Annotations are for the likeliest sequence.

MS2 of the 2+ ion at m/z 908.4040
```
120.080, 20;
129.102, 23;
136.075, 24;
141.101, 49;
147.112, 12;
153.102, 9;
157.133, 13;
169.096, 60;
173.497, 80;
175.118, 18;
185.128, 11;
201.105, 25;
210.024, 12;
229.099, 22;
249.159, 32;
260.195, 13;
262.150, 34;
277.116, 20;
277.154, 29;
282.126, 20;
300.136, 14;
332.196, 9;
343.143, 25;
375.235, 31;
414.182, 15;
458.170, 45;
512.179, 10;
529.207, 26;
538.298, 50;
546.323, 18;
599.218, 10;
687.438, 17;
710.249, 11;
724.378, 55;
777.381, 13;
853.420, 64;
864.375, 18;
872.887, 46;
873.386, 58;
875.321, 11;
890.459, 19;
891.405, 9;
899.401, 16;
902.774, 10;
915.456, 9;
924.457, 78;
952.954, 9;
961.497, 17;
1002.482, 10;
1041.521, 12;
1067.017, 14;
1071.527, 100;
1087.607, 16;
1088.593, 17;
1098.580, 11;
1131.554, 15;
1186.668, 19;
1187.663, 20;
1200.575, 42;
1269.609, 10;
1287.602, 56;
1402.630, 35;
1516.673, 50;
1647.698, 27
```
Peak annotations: 175.118 = y(1) +R | 262.150 = y(2) +S | 375.235 = y(3) +L | 538.298 = y(4) +Y | 724.378 = y(5) +W | 853.420 = y(6) +E | 924.457 = y(7) +A | 1071.527 = y(8) +F | 1200.575 = y(9) +E | 1287.602 = y(10) +S | 1402.630 = y(11) +D | 1516.673 = y(12) +N | 1647.698 = y(13) +M | 872.887 = y(14)++ +P | 169.096 = b(2) +AP | 300.136 = b(3) +M | 414.182 = b(4) +N | 529.207 = b(5) +D | 864.375 = y(14)-NH3++ | 282.126 = b(3)-H2O | 512.179 = b(5)-NH3 | 599.218 = b(6)-NH3 | 875.321 = b(8)-NH3 | 141.101 = a(2) | 899.401 = parent-H2O++ | 201.105 = PM-CO internal | 229.099 = PM internal | 249.159 = YL-CO internal | 277.116 = EF internal | 277.154 = YL internal | 343.143 = PMN internal | 458.170 = PMND internal | 120.080 = F immonium | 136.075 = Y immonium | 873.386 = y(14)++ isotope
Best hit: APMNDSEFAEWYLSR
Conf.: very high
Alternatives: none
Chemical formula: C81H114N20O26S
Error: +0.0 ppm
Share of listed intensity explained: 73%
Neutral mass: 1814.793 Da
Peptide ends: one end was not made by the enzyme
Order not fixed by the main ion series: none

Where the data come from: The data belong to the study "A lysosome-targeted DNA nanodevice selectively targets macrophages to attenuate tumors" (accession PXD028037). Source organism: Mus musculus. Protease for the digest: trypsin. The measurements used Orbitrap Fusion Lumos as the mass spectrometer and HCD for fragmentation.